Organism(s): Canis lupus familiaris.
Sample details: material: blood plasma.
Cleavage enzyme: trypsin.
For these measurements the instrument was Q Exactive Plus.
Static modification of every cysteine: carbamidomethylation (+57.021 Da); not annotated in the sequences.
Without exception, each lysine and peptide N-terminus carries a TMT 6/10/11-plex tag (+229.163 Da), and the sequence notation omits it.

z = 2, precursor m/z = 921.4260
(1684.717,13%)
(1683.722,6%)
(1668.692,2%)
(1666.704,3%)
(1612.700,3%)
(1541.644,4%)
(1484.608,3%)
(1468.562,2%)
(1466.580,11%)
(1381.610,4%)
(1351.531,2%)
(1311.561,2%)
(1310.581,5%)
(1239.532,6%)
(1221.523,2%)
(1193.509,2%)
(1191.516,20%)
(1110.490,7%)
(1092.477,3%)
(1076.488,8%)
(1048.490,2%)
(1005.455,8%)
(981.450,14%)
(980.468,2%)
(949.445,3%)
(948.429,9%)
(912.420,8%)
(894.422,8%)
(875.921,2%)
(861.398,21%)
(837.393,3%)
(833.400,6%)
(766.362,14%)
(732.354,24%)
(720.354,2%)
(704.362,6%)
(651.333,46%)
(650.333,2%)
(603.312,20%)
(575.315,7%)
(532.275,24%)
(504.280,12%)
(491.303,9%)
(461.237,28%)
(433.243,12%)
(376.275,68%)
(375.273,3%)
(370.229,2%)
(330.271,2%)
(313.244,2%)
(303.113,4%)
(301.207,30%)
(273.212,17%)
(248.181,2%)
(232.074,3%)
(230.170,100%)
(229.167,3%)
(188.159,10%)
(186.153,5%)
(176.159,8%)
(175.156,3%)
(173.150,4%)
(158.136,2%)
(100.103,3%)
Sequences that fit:
1. ACAAEESGAN[+0.9840]CDK | 0.99
PTMs: deamidation on N10; Calculated mass: 1840.8337 Da; Precursor error: +2.0 ppm; Intensity explained: 85%; Bonds covered: 12 of 12; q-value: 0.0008; Taxon: Canis lupus; Measured neutral mass: 1840.837 Da
What each peak is: [(230.170, "cleaved tag"), (376.275, "y1"), (651.333, "y3"), (301.207, "b1"), (461.237, "b2"), (732.354, "b5"), (532.275, "b3"), (861.398, "b6"), (1191.516, "b10"), (603.312, "b4"), (273.212, "a1"), (981.450, "y7"), (766.362, "y4"), (504.280, "a3"), (433.243, "a2"), (1466.580, "b12"), (491.303, "y2"), (948.429, "b7"), (912.420, "precursor-H2O++"), (1005.455, "b8"), (894.422, "y6"), (1076.488, "b9"), (1110.490, "y8"), (575.315, "a4"), (704.362, "a5"), (833.400, "a6"), (1239.532, "y9"), (1310.581, "y10"), (1381.610, "y11"), (1541.644, "y12"), (303.113, "internal CAA"), (837.393, "y5"), (1092.477, "y8-H2O"), (232.074, "internal CA"), (1048.490, "a9"), (1221.523, "y9-H2O")]